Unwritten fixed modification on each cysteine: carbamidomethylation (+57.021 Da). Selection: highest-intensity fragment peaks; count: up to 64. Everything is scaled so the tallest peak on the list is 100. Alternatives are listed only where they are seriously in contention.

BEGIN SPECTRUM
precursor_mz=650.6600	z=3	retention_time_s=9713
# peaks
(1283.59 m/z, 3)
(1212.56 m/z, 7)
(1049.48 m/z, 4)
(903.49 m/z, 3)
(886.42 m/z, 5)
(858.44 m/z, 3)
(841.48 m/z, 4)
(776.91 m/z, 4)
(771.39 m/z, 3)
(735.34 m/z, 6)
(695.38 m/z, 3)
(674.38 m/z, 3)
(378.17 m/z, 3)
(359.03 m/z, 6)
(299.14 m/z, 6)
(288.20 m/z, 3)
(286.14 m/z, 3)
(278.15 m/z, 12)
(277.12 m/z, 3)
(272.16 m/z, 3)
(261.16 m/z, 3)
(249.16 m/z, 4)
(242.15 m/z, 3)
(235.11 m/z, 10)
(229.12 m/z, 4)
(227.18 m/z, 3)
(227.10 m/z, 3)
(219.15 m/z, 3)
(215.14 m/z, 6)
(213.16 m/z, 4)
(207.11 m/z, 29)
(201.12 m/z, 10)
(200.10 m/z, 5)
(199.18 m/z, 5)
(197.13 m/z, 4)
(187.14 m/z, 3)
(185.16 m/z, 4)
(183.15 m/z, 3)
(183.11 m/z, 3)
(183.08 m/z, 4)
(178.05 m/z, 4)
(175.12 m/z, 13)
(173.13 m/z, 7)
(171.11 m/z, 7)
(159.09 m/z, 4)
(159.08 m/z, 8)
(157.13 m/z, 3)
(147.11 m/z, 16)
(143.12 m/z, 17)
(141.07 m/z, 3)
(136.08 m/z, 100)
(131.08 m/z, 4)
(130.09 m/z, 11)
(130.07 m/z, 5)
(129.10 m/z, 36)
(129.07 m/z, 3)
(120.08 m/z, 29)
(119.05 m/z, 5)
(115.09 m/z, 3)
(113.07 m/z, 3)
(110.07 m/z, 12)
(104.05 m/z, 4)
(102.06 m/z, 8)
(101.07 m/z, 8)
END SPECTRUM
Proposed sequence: YAYYDTERIGVDLIMK
Chance of being right: 90%
Competing matches: none close
Intensity explained: 46%; Cleavages seen: 5 of 15; Source protein: Eukaryotic translation initiation factor 3 subunit F (EIF3F, O00303); Position in protein: 239-254; Order not shown by the fragments: Y1-A2, D5-I14
Peak annotations:
- 147.11: y1
- 278.15: y2
- 695.38: y12 2+
- 776.91: y13 2+
- 858.44: y14 2+
- 235.11: b2
- 129.10: y1-H2O
- 130.09: y1-NH3
- 207.11: a2
- 102.06: imm E
- 104.05: imm M
- 136.08: imm Y

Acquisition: The sample comes from Homo sapiens. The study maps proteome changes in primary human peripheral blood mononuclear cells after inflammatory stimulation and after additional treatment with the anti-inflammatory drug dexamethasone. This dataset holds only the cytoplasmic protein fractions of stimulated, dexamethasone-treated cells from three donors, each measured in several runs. Recorded for this sample: material: peripheral blood mononuclear cells; treatment: inflammatory stimulation plus dexamethasone; extract: cytoplasmic proteins. Proteolysis was carried out with trypsin. Precursors were fragmented using HCD.